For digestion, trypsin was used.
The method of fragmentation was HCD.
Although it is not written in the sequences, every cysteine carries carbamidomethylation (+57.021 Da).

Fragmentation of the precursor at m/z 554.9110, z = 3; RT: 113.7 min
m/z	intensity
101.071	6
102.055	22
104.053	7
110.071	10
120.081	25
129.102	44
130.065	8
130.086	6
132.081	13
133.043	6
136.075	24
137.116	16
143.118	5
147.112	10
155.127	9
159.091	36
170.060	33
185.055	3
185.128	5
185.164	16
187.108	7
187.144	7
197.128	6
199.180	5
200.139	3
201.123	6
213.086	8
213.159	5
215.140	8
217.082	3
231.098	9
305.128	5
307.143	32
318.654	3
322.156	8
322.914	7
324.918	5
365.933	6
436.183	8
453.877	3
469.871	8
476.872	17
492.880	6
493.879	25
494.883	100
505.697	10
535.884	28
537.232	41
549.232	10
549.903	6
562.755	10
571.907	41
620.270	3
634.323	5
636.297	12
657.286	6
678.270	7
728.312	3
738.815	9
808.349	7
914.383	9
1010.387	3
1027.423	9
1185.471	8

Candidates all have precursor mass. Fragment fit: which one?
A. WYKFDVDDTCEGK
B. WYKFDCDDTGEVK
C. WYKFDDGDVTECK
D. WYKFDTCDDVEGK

Answer: C (WYKFDDGDVTECK). Matched b and y ions by option: 4 for A, 4 for B, 11 for C and 4 for D.

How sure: 0.99
Annotated peaks: 102.06 imm E, 120.08 imm F, 129.10 y1-H2O+, 130.09 y1-NH3+, 133.04 imm C(cam), 136.08 imm Y, 147.11 y1+, 159.09 imm W, 307.14 y2+, 318.65 y5++, 322.16 a2+, 436.18 y3+, 492.88 y12+++, 505.70 b8-NH3++, 537.23 y4+, 549.23 prec-NH3+++, 636.30 y5+, 657.29 y11++, 738.82 y12++, 808.35 y7+, 1010.39 b8-NH3+, 1027.42 b8+, 1185.47 y10+